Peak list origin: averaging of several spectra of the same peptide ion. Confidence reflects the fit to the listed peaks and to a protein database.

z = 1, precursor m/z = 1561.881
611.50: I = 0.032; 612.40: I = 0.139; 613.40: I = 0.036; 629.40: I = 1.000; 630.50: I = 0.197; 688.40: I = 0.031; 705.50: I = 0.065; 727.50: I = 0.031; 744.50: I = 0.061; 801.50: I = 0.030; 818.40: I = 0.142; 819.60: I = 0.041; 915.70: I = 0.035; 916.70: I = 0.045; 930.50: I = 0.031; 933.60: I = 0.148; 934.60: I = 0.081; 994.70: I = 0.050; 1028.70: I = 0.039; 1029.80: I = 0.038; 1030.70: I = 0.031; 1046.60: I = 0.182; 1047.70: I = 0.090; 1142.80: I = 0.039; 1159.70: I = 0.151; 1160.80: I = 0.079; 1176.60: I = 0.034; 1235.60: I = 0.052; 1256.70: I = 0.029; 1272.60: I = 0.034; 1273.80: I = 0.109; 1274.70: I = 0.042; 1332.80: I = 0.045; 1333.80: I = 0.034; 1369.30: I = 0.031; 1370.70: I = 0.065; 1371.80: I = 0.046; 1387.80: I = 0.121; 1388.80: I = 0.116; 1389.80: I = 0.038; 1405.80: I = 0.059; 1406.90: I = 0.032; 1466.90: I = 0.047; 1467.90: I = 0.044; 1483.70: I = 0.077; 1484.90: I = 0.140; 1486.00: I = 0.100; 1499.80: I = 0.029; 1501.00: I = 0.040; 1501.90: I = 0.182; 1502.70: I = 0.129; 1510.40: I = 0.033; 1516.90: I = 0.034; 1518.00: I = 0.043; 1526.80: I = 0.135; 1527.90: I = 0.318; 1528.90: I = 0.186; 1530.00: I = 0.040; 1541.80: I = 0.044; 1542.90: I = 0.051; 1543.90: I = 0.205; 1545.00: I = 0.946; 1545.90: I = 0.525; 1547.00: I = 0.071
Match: LVNLQHLDLLNNR (confidence 0.99)
Formula: C68H116N22O20 | Share of listed intensity explained: 40% | Backbone bonds with an ion: 6 of 12 | Protein match: Leucine-rich repeat-containing protein 59 (Lrrc59, Q5RJR8)
Ions assigned: y5-NH3+ at 612.40; y5-NH3+ isotope at 613.40; y5+ at 629.40; y5+ isotope at 630.50; b7+ at 818.40; b7+ isotope at 819.60; b8+ at 933.60; b8+ isotope at 934.60; b9+ at 1046.60; b9+ isotope at 1047.70; b10+ at 1159.70; b10+ isotope at 1160.80; b11+ at 1273.80; b11+ isotope at 1274.70; b12+ at 1387.80; b12+ isotope at 1388.80; p-H2O+ at 1543.90

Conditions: Sampled organism(s): Rattus norvegicus. Fragmentation: CID. Low-resolution MS/MS; allow 0.5 m/z on fragment masses.